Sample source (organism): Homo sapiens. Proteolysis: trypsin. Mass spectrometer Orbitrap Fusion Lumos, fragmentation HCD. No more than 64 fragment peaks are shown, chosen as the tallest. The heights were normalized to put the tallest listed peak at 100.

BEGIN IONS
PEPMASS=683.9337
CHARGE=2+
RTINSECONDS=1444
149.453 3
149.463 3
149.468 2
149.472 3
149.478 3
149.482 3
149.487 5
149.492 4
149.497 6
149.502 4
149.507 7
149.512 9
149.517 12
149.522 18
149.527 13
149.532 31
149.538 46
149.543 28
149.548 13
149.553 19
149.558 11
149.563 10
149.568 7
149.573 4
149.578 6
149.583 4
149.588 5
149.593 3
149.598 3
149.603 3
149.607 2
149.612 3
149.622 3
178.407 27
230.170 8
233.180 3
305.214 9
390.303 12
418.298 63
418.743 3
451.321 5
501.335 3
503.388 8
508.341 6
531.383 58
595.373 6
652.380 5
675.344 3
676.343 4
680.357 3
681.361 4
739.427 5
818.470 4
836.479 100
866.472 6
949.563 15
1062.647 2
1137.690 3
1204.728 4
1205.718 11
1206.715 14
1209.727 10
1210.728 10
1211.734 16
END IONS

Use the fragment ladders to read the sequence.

With a charge of 2+, the precursor at m/z 683.9337 amounts to 1365.853 Da as a neutral molecule.

Reading from the C-terminal end, the y series starts at water plus a proton (19.018):
y1 451.321: +432.303 = K(+304.21)
y2 508.341: +57.020 = G
y3 595.373: +87.032 = S
y5 739.427: +144.054 = possibly G + S
y6 836.479: +97.052 = P
y7 949.563: +113.084 = L/I
From the last y ion to the intact peptide (MH+): 417.30 = L/I with the terminal +304.21

b ladder from the N-terminus, baseline proton = 1.007:
b1 418.298: +417.291 = L/I with the terminal +304.21
b2 531.383: +113.085 = L/I

Sequence with mass gaps: [TMTpro]-LLP<gap 144.054>SGK[TMTpro]. Any L could be I.

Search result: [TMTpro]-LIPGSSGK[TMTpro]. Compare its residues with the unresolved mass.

144.054: GS, 144.053 by calculation
Whole peptide: calculated 1365.848 Da, measured 1365.853.

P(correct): 99%
Fragment annotation: intact tag at 305.214; a1 at 390.303; b1 at 418.298; y6 2+ at 418.743; y1 at 451.321; a2 at 503.388; y2 at 508.341; b2 at 531.383; y3 at 595.373; y5 at 739.427; y6-H2O at 818.470; y6 at 836.479; y7 at 949.563